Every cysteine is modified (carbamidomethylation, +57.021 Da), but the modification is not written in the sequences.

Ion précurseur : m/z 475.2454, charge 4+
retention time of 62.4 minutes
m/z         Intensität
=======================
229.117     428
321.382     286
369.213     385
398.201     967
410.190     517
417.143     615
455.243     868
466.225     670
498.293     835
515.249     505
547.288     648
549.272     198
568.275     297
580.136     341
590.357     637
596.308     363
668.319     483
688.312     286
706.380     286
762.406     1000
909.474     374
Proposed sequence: YKSPIDGDIFGDIDKSK
Match confidence: 0.60
Close rivals: something else (0.40)
Observed mass: 1896.952 Da
Fragment ions: [(455.243, "y8++"), (590.357, "y5"), (762.406, "y7"), (909.474, "y8")]

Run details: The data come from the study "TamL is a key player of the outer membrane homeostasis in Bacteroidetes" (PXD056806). Sample from Flavobacterium johnsoniae. Recorded for this sample: medium: CYE medium. Digestion protease: trypsin. The instrument used was timsTOF Pro.